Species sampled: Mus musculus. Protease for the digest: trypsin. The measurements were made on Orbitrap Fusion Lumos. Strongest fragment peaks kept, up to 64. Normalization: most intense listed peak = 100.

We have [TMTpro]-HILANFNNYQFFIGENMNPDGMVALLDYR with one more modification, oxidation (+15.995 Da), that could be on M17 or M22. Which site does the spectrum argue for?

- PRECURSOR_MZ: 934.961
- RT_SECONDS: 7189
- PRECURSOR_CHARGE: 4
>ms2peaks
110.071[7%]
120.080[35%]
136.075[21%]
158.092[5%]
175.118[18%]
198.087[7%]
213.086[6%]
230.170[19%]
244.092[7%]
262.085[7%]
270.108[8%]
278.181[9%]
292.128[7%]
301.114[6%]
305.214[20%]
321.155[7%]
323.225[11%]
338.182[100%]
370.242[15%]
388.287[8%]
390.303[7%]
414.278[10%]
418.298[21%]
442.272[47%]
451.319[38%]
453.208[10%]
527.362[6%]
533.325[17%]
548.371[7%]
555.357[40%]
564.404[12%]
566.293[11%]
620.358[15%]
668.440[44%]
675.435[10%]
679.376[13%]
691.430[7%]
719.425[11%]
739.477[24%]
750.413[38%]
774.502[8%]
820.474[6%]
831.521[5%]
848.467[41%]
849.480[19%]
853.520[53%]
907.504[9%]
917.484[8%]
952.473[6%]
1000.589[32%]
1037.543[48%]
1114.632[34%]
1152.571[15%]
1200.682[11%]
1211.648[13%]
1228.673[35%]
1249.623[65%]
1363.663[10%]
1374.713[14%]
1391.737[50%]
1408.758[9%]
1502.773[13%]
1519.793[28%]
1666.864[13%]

M17 is the modified position, so the peptide reads [TMTpro]-HILANFNNYQFFIGENM[Oxidation]NPDGMVALLDYR. Localization to M17 is in line with y9 at 1037.543, y10 at 1152.571 and y11 at 1249.623; localization to M22 is not.

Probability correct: 99%
Fragment annotation: 175.118 y1, 338.182 y2, 453.208 y3, 566.293 y4, 679.376 y5, 750.413 y6, 849.480 y7, 1037.543 y9, 1152.571 y10, 1249.623 y11, 1363.663 y12, 442.272 b1, 555.357 b2, 278.181 b2^2, 668.440 b3, 739.477 b4, 370.242 b4^2, 853.520 b5, 1000.589 b6, 1114.632 b7, 1228.673 b8, 1391.737 b9, 1519.793 b10, 1666.864 b11, 158.092 y1-NH3, 321.155 y2-NH3, 1211.648 b8-NH3, 1374.713 b9-NH3, 1502.773 b10-NH3, 414.278 a1, 527.362 a2, 1200.682 a8, 213.086 int PD, 244.092 int EN, 262.085 int NM[Oxidation], 270.108 int PDG, 292.128 int YQ, 301.114 int GEN, 110.071 immonium H, 120.080 immonium F, 136.075 immonium Y, 305.214 intact tag